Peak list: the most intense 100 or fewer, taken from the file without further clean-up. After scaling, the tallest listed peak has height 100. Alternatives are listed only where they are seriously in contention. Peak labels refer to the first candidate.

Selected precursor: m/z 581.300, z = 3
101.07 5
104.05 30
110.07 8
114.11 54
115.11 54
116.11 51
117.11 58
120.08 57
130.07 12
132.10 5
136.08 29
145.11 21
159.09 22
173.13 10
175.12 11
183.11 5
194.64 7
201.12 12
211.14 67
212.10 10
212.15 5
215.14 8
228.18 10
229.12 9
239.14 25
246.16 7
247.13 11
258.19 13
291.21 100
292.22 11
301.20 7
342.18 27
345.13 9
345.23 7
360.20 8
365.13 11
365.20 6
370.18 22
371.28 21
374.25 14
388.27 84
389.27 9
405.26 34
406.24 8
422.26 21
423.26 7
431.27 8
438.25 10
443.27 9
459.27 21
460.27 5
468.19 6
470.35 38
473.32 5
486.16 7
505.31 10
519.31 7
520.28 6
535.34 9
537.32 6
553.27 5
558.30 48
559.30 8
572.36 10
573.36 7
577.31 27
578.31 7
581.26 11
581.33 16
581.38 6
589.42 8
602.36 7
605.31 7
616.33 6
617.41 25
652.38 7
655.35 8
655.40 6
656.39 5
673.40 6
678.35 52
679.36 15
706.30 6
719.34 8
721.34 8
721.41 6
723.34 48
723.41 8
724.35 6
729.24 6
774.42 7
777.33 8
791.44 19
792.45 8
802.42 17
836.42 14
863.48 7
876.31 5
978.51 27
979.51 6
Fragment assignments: y1 (291.21); y2 (388.27); reporter (117.11); imm F (120.08); reporter (114.11); reporter (115.11); reporter (116.11); b3 (470.35); imm M (104.05); b7 (978.51); b4 (617.41); b2 (371.28); cleaved tag (145.11); b1 (258.19); y1 M+1 (292.22); y2 M+1 (389.27); a4 (589.42); y3 (519.31); y2²⁺ (194.64); b6 (863.48); b7 M+1 (979.51); y4-NH3 (616.33)
Interpretation: [iTRAQ4plex]-LLVFMDDMNMPK[iTRAQ4plex] (very strong)
PTMs: an iTRAQ 4-plex tag on the N-terminus and an iTRAQ 4-plex tag on K12
Molecular formula: C72[13C]6H128N16[15N]2O20S3
Calculated mass: 1740.8856 Da
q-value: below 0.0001
Source protein: Dynein, axonemal, heavy chain 10 (Dnah10, D3YYQ8)
Residues: 2637-2648
Residues the ladder does not order: M5-D6, M8-N9

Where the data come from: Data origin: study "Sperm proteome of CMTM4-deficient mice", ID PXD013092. Derived from Mus musculus. Sample conditions: material: sperm; itraq mix: Cmtm4 knockout and wild type. The digest was prepared with trypsin. Instrument | Q Exactive.